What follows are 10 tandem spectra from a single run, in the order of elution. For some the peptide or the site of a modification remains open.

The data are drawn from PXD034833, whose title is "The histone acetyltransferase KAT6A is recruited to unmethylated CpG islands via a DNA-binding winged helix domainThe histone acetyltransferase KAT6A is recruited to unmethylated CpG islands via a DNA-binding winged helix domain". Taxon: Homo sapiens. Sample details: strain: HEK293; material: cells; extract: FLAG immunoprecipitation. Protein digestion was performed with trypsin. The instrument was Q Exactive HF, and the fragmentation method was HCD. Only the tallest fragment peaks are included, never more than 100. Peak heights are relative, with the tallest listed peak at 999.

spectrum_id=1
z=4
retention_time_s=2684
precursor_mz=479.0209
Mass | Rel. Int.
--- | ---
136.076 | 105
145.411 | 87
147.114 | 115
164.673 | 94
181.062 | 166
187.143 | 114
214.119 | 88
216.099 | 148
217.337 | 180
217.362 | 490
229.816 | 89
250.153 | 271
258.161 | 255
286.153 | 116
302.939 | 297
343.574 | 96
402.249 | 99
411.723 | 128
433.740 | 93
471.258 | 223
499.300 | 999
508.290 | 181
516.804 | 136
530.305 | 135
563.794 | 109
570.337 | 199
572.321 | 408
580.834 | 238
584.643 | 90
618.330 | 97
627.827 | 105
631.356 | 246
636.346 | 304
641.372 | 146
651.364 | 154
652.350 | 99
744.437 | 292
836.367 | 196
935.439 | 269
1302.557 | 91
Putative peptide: KAAEAFLRQQQAAPNLR picked at isotope +1
Confidence: very strong
Protein: Ribosome biogenesis protein BMS1 homolog (BMS1, Q14692); Order not fixed by the main ion series: K1-A5, L7-Q9, N15-R17
Fragment annotation: 250.153 y4²⁺; 402.249 y3; 471.258 b5; 499.300 y4; 508.290 b9²⁺; 570.337 y5; 572.321 b10²⁺; 618.330 b6; 627.827 b11-NH3²⁺; 636.346 b11²⁺; 641.372 y6

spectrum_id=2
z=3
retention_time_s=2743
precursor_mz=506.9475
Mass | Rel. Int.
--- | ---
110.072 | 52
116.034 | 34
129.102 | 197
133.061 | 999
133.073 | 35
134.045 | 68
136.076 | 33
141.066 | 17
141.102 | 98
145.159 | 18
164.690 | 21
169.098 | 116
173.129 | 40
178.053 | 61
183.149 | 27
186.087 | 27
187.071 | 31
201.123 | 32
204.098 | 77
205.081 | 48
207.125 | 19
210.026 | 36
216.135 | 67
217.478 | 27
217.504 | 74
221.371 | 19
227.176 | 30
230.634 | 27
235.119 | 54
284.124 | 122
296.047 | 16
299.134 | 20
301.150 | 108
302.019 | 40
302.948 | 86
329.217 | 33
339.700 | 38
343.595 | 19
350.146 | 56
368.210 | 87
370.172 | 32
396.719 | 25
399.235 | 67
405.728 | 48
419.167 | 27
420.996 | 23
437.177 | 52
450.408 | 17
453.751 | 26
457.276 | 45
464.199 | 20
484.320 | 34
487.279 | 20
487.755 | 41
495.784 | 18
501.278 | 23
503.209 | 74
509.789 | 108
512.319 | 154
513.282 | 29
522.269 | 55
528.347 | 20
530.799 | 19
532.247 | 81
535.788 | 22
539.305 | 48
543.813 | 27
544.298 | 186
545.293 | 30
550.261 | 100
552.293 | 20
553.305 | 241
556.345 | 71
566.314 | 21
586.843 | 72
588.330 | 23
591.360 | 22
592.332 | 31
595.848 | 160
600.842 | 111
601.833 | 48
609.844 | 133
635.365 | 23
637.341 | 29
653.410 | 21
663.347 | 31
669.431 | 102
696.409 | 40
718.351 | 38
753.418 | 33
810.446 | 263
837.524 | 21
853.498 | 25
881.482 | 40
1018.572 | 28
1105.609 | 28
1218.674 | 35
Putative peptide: LSKQVLPHDSLPAN
Confidence: very strong
Protein: Histone acetyltransferase KAT6A (KAT6A, Q92794); Cleavage: one end was not made by the enzyme; Order not fixed by the main ion series: L1-S2, P7-D9
Fragment annotation: 110.072 immonium H; 116.034 y1-NH3; 133.061 y1; 141.102 int PA-CO; 169.098 int PA; 173.129 a2; 186.087 y2-H2O; 187.071 y2-NH3; 201.123 b2; 204.098 y2; 207.125 int PH-CO; 216.135 int SK; 235.119 int PH; 284.124 y3-NH3; 301.150 y3; 329.217 b3; 350.146 int PHD; 437.177 int PHDS; 457.276 b4; 501.278 parent-NH3³⁺; 509.789 b9²⁺; 528.347 a5; 544.298 b10-H2O²⁺; 550.261 int PHDSL; 553.305 b10²⁺; 556.345 b5; 600.842 b11-H2O²⁺; 609.844 b11²⁺; 669.431 b6; 1018.572 b9; 1105.609 b10; 1218.674 b11

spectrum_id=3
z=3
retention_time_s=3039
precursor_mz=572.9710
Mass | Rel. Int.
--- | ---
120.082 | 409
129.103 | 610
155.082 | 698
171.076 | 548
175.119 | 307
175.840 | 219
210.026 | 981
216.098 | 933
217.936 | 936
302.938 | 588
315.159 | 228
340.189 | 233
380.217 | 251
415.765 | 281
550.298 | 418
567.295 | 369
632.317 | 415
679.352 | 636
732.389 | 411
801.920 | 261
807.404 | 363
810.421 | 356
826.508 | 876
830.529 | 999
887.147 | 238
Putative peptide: PGVTVKDVNQQ(deam)EFVR
Confidence: strong
Other contenders: PGVTVKDVNQ(deam)QEFVR [very weak]
The site of the modification is ambiguous.
Protein: Small ribosomal subunit protein eS19 (RPS19, P39019); Order not fixed by the main ion series: T4-V5, K6-N9, E12-V14
Fragment annotation, taking the likeliest candidate: 120.082 immonium F; 155.082 b2; 175.119 y1; 340.189 b7-H2O²⁺; 550.298 y4; 567.295 parent-NH3³⁺; 632.317 y10²⁺; 679.352 y5; 732.389 y12²⁺; 801.920 y14-NH3²⁺; 807.404 y6; 810.421 y14²⁺

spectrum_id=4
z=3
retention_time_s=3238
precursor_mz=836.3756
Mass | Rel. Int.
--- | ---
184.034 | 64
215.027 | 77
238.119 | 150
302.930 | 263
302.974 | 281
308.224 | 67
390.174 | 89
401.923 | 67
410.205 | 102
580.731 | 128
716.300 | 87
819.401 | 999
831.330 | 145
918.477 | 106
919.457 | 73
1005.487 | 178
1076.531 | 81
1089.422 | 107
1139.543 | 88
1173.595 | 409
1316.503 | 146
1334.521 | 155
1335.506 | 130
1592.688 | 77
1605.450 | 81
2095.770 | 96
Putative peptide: ERDWEN(deam)GSNASSPASVPEYTGPR
Confidence: strong
Protein: Calmodulin-regulated spectrin-associated protein 3 (CAMSAP3, Q9P1Y5); Order not fixed by the main ion series: E1-E5, G7-N9, P17-R23
Fragment annotation: 410.205 y7²⁺; 580.731 b10²⁺; 716.300 b5; 819.401 y7; 831.330 b6; 918.477 y8; 1005.487 y9; 1076.531 y10; 1089.422 b9; 1173.595 y11; 1316.503 b12-H2O; 1334.521 b12

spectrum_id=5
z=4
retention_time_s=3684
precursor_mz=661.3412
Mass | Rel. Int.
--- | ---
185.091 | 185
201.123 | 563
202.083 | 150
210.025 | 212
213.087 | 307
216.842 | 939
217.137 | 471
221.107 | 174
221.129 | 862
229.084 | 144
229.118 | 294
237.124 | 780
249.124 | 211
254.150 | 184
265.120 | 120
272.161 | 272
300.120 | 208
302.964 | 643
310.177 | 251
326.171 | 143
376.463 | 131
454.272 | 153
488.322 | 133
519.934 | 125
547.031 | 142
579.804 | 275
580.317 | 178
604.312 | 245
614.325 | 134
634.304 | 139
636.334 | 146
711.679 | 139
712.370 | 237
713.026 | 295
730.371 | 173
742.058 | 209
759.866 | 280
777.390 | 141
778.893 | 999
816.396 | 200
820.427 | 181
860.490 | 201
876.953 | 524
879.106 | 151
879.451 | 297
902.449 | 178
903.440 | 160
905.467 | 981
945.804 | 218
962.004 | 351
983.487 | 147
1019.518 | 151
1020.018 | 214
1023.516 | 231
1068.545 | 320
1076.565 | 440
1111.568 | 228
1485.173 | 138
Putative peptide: AVTFSPDLGPVPHEGLGEYNRAVSK picked at isotope +2
Confidence: strong
Protein: Calmodulin-regulated spectrin-associated protein 3 (CAMSAP3, Q9P1Y5); Order not fixed by the main ion series: A1-T3, P10-V11, H13-L16, G17-E18, Y19-K25
Fragment annotation: 254.150 b3-H2O; 272.161 b3; 300.120 int SPD; 326.171 int PDL; 712.370 y20³⁺; 730.371 y13²⁺; 778.893 y14²⁺; 820.427 y7-NH3; 876.953 y16²⁺; 902.449 b18²⁺; 905.467 y17²⁺; 962.004 y18²⁺; 1019.518 y19²⁺; 1020.018 y19²⁺ iso1; 1023.516 y9; 1111.568 y21²⁺

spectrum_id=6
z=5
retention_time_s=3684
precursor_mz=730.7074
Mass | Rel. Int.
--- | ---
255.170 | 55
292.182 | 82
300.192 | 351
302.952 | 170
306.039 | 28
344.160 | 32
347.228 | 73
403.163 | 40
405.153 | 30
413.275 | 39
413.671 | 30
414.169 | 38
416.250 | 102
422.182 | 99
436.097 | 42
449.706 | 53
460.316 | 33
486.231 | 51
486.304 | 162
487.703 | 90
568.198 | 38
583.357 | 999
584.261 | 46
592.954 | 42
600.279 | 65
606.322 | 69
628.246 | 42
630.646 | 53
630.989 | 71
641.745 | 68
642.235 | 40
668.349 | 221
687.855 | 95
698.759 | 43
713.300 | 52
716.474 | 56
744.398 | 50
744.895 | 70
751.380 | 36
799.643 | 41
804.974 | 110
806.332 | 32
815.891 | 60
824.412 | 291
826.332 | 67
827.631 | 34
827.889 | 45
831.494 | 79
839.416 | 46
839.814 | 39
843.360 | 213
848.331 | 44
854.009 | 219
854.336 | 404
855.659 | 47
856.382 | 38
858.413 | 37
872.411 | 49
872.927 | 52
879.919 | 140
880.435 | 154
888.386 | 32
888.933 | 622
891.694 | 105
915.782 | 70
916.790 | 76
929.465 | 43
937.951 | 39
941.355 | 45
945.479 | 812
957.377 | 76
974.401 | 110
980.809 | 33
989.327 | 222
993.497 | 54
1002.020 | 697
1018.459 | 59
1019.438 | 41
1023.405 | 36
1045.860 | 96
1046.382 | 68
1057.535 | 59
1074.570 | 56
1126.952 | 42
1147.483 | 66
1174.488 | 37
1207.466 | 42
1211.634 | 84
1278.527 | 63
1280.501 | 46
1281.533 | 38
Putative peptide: DQGKNADNMLFC(cam)DSC(cam)DRGFHMEC(cam)C(cam)DPPLTR picked at isotope +3
Confidence: strong
Protein: Histone acetyltransferase KAT6A (KAT6A, Q92794); Order not fixed by the main ion series: D1-N8, S14-D16, R17-H20, E22-C23, C24-D25, P27-R30
Fragment annotation: 292.182 y5²⁺; 413.671 b8-NH3²⁺; 414.169 b8-NH3²⁺ iso1; 422.182 b8²⁺; 436.097 int C(cam)C(cam)D; 486.304 y4; 487.703 b9²⁺; 583.357 y5; 713.300 y17³⁺; 804.974 y19³⁺; 826.332 b8-NH3; 843.360 b8; 854.009 y20³⁺; 858.413 y7; 888.386 y14²⁺; 891.694 y21³⁺; 957.377 b9-NH3; 974.401 b9; 1126.952 y18²⁺; 1147.483 y9; 1278.527 y10; 1280.501 y20²⁺

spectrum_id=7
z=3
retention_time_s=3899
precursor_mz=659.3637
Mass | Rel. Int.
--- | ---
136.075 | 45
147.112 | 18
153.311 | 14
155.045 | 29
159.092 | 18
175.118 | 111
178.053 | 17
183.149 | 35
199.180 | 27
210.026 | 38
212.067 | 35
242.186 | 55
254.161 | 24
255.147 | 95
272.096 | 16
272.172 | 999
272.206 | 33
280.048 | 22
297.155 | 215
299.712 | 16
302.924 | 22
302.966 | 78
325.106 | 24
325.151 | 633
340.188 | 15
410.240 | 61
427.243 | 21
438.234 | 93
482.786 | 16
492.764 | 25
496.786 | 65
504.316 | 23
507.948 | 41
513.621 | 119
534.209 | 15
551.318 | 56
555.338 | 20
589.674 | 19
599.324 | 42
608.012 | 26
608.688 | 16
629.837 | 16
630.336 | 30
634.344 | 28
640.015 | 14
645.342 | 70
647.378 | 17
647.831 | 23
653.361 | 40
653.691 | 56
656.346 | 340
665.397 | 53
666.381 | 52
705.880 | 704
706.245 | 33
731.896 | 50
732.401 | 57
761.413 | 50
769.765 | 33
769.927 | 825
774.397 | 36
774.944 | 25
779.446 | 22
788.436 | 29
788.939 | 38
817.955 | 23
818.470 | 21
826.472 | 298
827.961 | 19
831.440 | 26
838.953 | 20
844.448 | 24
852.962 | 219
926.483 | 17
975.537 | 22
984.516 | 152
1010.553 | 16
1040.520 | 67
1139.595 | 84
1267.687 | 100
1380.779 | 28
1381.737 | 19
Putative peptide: GN(-nh3)GLIKVNGRPLEMIEPR
Confidence: moderate
Fragment annotation: 155.045 b2; 175.118 y1; 212.067 b3; 242.186 int IK; 254.161 y2-H2O; 255.147 y2-NH3; 272.172 y2; 297.155 a4; 325.151 b4; 340.188 int PLE; 410.240 a5; 427.243 int VNGR; 438.234 b5; 492.764 y8²⁺; 496.786 b10²⁺; 599.324 y10²⁺; 645.342 y5; 647.831 y11-NH3²⁺; 653.361 parent-H2O³⁺; 653.691 parent-NH3³⁺; 656.346 y11²⁺; 665.397 b7; 666.381 b13²⁺; 705.880 y12²⁺; 731.896 b14²⁺; 732.401 b14²⁺ iso1; 761.413 y13-NH3²⁺; 769.927 y13²⁺; 779.446 b8; 788.436 b15²⁺; 788.939 b15²⁺ iso1; 817.955 y14-NH3²⁺; 826.472 y14²⁺; 844.448 b16-NH3²⁺; 852.962 b16²⁺; 975.537 b10-NH3; 984.516 y8

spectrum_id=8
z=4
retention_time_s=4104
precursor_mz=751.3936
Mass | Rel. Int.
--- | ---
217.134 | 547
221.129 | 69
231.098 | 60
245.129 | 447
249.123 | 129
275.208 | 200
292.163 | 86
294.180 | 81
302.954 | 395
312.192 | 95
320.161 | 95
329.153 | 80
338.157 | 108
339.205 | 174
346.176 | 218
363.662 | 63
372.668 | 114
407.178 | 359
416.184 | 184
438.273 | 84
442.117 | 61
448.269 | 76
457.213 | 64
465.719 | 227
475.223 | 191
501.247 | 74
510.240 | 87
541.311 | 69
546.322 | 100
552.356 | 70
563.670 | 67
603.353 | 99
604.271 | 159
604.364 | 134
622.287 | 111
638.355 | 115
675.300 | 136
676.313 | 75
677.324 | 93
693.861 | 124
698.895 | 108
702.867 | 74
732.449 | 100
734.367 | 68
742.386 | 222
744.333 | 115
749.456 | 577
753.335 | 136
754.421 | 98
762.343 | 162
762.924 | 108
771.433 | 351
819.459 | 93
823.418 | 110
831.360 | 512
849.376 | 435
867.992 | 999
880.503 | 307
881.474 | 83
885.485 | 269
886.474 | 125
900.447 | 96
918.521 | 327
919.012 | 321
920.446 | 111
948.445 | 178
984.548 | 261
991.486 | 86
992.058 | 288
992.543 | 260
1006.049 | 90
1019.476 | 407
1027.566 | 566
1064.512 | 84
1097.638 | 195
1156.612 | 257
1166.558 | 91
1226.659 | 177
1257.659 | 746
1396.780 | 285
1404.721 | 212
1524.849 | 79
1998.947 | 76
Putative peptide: DRSSGTASSVAFTPLQGLEIVNPQAAEKK picked at isotope +1
Confidence: very strong
Protein: U4/U6 small nuclear ribonucleoprotein Prp31 (PRPF31, Q8WWY3); Order not fixed by the main ion series: D1-T6, G17-L18, P23-Q24, A25-E27
Fragment annotation: 221.129 int FT-CO; 249.123 int FT; 275.208 y2; 294.180 int TPL-H2O; 312.192 int TPL; 320.161 int AFT; 329.153 b7-H2O²⁺; 338.157 b7²⁺; 339.205 int PLQ; 346.176 int FTP; 372.668 b8-H2O²⁺; 416.184 b9-H2O²⁺; 465.719 b10-H2O²⁺; 510.240 b11²⁺; 546.322 y5; 604.271 b6; 638.355 int PLQGLE; 675.300 b7; 698.895 y13²⁺; 744.333 b8-H2O; 754.421 y7-NH3; 762.343 b8; 762.924 y14²⁺; 771.433 y7; 819.459 y15²⁺; 831.360 b9-H2O; 849.376 b9; 867.992 y16²⁺; 885.485 y8; 918.521 y17²⁺; 920.446 a10; 948.445 b10; 984.548 y9; 991.486 a11; 992.058 y18²⁺; 1019.476 b11; 1027.566 y19²⁺; 1097.638 y10; 1166.558 b12; 1226.659 y11; 1396.780 y13; 1524.849 y14

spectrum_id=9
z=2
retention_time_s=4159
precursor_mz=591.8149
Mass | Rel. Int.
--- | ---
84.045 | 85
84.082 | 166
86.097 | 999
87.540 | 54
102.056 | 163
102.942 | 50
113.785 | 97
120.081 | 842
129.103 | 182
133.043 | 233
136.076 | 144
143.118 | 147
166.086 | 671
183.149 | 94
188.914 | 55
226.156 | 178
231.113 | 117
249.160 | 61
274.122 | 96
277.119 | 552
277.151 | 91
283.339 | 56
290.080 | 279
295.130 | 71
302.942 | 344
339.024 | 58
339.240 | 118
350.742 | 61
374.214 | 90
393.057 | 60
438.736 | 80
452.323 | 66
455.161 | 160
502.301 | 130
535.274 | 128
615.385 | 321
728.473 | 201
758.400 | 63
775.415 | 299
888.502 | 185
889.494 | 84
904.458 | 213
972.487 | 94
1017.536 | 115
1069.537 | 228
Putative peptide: LPKLYLC(cam)EF
Confidence: very strong
Cleavage: one end was not made by the enzyme; Order not fixed by the main ion series: none
Fragment annotation: 84.045 immonium E-H2O; 84.082 immonium K-NH3; 86.097 immonium L/I; 102.056 immonium E; 120.081 immonium F; 133.043 immonium C(cam); 136.076 immonium Y; 166.086 y1; 183.149 a2; 226.156 int PK; 274.122 int LC(cam); 277.119 y2-H2O; 290.080 int C(cam)E; 295.130 y2; 339.240 b3; 452.323 b4; 455.161 y3; 502.301 int PKLY; 535.274 y8²⁺; 615.385 b5; 728.473 b6; 775.415 int PKLYLC(cam); 888.502 b7; 972.487 y7; 1017.536 b8; 1069.537 y8

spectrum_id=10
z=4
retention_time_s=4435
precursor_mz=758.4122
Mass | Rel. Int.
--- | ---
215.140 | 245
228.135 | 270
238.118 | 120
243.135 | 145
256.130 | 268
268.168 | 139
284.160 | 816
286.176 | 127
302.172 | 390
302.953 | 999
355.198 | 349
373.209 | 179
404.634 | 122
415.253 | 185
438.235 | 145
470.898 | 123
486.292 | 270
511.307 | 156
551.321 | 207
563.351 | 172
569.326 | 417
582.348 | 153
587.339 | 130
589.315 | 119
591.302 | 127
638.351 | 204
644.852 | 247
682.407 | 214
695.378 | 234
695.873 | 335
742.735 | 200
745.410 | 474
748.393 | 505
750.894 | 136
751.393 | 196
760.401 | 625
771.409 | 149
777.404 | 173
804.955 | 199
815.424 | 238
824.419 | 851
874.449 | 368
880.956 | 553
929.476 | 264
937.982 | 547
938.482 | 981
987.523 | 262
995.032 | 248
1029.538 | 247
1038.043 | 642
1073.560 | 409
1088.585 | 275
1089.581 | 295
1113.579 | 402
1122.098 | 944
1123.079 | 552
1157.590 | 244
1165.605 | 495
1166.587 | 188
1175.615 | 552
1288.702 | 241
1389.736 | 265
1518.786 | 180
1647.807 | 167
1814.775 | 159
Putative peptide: TSIIATISPASLNLEETLSTLEYAHRAK picked at isotope +1
Confidence: very strong
Protein: Kinesin-like protein KIF11 (KIF11, P52732); Order not fixed by the main ion series: T1-I3, S11-L12, H25-K28
Fragment annotation: 215.140 int TI; 228.135 int LN; 238.118 int SPA-H2O; 243.135 int LE; 256.130 int SPA; 268.168 int IAT-H2O; 284.160 b3-H2O; 286.176 int IAT; 302.172 b3; 373.209 y6²⁺; 415.253 b4; 486.292 b5; 511.307 y4; 569.326 b6-H2O; 582.348 y5; 587.339 b6; 644.852 y11²⁺; 682.407 b7-H2O; 695.378 y12²⁺; 695.873 y12²⁺ iso1; 745.410 y6; 748.393 y20³⁺; 750.894 y13-H2O²⁺; 751.393 y13-NH3²⁺; 777.404 y21³⁺; 815.424 y14-H2O²⁺; 824.419 y14²⁺; 874.449 y7; 880.956 y15²⁺; 929.476 y16-NH3²⁺; 937.982 y16²⁺; 938.482 y16²⁺ iso1; 987.523 y8; 1029.538 y18-NH3²⁺; 1038.043 y18²⁺; 1073.560 y19²⁺; 1088.585 y9; 1089.581 y9 iso1; 1113.579 y20-NH3²⁺; 1122.098 y20²⁺; 1157.590 y10-H2O; 1165.605 y21²⁺; 1175.615 y10; 1288.702 y11; 1389.736 y12; 1518.786 y13